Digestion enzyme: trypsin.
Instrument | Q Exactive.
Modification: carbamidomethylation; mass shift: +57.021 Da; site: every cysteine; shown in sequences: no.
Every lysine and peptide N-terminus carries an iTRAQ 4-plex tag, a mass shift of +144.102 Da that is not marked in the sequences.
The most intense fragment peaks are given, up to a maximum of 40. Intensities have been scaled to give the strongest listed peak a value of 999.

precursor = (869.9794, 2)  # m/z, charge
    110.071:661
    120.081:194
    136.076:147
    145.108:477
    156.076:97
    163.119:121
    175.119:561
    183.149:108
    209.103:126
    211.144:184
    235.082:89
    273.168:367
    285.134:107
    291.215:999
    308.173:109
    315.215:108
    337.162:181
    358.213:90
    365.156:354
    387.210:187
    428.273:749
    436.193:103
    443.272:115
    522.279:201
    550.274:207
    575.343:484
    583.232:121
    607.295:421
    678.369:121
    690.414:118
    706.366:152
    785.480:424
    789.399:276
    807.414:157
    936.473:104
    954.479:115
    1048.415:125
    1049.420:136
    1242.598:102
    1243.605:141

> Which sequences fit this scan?
QNYGVTFPIFHK
Probability correct: 99%

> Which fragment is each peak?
{"110.071": "imm. H", "120.081": "imm. F", "136.076": "imm. Y", "145.108": "cleaved tag", "183.149": "internal-PI-CO", "211.144": "internal-PI", "273.168": "b1+", "285.134": "internal-FH", "291.215": "y1+", "358.213": "internal-FPI", "387.210": "b2+", "428.273": "y2+", "522.279": "a3+", "550.274": "b3+", "575.343": "y3+", "607.295": "b4+", "678.369": "a5+", "706.366": "b5+", "785.480": "y5+", "789.399": "b6-H2O+", "807.414": "b6+", "936.473": "b7-H2O+", "954.479": "b7+"}

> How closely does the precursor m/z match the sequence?
Referenced to the computed m/z of 869.9796, the error is -0.2 ppm.

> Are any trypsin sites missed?
The peptide contains none.

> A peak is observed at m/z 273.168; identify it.
The identity of the m/z 273.168 peak is b1+: the first residue (Q), charge 1+.

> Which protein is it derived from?
Probable glutathione peroxidase 8 (Gpx8, Q9D7B7), residues 128 to 139.